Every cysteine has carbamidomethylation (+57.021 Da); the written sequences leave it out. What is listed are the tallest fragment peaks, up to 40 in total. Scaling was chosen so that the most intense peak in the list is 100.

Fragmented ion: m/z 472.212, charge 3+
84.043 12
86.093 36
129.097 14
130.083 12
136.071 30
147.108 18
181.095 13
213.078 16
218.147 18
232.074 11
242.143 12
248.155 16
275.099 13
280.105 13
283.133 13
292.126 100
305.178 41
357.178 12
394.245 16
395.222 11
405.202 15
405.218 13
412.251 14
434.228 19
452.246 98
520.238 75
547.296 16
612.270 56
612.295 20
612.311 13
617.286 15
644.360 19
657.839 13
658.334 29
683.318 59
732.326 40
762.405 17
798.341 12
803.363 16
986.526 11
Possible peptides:
* YQIDPDACFSAK | secure
PTMs: only the fixed ones
Elemental formula: C62H91N15O21S
Calculated mass: 1413.6235 Da
Share of listed intensity explained: 59%
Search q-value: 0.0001
From protein: Non-selective voltage-gated ion channel VDAC1 (VDAC1, P21796)
Position in protein: 225-236
Protein's organism: Homo sapiens
Measured neutral mass: 1413.614 Da
Explained peaks: 292.13 b2; 452.25 y4; 520.24 b4; 683.32 y6; 612.27 y5; 305.18 y3; 732.33 b6; 218.15 y2; 803.36 b7; 617.29 b5; 275.10 b2-NH3; 405.22 b3; 84.04 Q-NH3 immonium; 798.34 y7; 130.08 y1-NH3; 232.07 int AC

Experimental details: The sample was taken from Homo sapiens. Conditions of this sample: strain: 201B7 induced pluripotent stem cell line (passage 32); material: cell lysate tryptic digest. The protease used was trypsin. Acquisition instrument: TripleTOF 5600.